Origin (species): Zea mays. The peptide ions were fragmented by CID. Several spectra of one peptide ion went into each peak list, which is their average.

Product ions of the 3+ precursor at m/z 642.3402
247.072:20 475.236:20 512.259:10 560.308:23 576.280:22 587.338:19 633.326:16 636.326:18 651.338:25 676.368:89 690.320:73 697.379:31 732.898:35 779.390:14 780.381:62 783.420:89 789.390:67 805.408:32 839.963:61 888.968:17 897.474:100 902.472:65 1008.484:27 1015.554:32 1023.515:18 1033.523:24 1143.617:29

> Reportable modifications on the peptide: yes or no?
No reportable modification.

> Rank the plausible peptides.
MDLTAIHQILVNTHYR
Estimated probability: 99%
Next best: none

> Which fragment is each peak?
- 247.07: b2
- 475.24: y3
- 512.26: b9++
- 560.31: y14+++
- 576.28: y4
- 636.33: precursor-H2O+++
- 690.32: y5
- 697.38: y11++
- 732.90: y12++
- 783.42: y13++
- 789.39: y6
- 839.96: y14++
- 888.97: y15-NH3++
- 897.47: y15++
- 902.47: y7
- 1015.55: y8
- 1023.52: b9
- 1143.62: y9